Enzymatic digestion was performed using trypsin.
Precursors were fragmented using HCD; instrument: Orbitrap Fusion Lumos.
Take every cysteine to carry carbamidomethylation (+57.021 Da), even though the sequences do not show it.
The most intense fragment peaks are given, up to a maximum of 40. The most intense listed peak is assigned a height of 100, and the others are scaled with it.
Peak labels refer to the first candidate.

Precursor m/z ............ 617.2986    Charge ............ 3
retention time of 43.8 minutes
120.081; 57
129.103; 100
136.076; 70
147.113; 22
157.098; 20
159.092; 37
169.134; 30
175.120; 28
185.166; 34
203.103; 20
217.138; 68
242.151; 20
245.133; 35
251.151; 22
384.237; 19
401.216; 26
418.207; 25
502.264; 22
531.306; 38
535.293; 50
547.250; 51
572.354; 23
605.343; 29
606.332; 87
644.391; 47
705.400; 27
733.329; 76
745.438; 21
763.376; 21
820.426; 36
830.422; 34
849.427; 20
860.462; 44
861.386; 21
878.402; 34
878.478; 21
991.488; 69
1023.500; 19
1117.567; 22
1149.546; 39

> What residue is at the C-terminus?
Arginine, written R.

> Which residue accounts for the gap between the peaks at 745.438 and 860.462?
Observed 115.024, residue mass 115.027, matched to aspartate (D).

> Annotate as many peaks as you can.
175.120 → y1 +R
418.207 → y3 +NE
547.250 → y4 +E
733.329 → y5 +W
861.386 → y6 +Q
384.237 → b3 +RNI
531.306 → b4 +F
644.391 → b5 +L
745.438 → b6 +T
860.462 → b7 +D
1117.567 → b9 +EQ
120.081 → immonium F
159.092 → immonium W

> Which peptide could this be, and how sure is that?
- RNIFLTDEQWENER, probability 0.99

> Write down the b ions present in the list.
b3, b4, b5, b6, b7 and b9.

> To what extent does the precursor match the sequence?
-0.8 ppm, based on a calculated m/z of 617.2991.